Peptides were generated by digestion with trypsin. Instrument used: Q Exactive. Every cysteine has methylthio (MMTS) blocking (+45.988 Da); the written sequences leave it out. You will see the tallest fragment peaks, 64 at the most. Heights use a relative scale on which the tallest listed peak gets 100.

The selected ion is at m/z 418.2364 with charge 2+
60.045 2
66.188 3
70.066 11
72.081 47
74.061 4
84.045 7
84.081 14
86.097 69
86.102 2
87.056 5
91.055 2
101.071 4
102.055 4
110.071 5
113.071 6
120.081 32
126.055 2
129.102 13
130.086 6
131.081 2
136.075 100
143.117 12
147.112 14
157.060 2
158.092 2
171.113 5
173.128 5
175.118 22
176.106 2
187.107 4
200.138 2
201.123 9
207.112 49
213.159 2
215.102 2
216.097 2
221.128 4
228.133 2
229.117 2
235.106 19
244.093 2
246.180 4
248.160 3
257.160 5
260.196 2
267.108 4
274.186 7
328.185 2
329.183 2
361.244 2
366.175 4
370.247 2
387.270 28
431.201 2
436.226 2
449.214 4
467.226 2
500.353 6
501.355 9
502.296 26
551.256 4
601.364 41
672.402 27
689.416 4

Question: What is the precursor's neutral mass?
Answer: 834.458 Da, which is the difference m/z − 1.00728 multiplied by 2.

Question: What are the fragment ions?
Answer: 175.118 (y1 +R) | 274.186 (y2 +V) | 387.270 (y3 +L) | 502.296 (y4 +D) | 601.364 (y5 +V) | 672.402 (y6 +A) | 235.106 (b2 +YA) | 158.092 (y1-NH3) | 257.160 (y2-NH3) | 370.247 (y3-NH3) | 207.112 (a2) | 143.117 (internal AV-CO) | 171.113 (internal AV) | 187.107 (internal VD-CO) | 201.123 (internal DL-CO) | 213.159 (internal LV) | 215.102 (internal VD) | 229.117 (internal DL) | 328.185 (internal VDL) | 72.081 (immonium V) | 86.097 (immonium L/I) | 136.075 (immonium Y)

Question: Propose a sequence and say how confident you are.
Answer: YAVDLVR
Probability correct: 0.99

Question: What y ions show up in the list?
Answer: y1, y2, y3, y4, y5 and y6.

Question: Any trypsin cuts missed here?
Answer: Count: 0.

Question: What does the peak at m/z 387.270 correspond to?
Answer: m/z 387.270 is labelled y3, which refers to the last 3 residues (LVR), charge 1+.

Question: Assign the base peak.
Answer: At m/z 136.075 the ion is immonium Y, which denotes the immonium ion of tyrosine.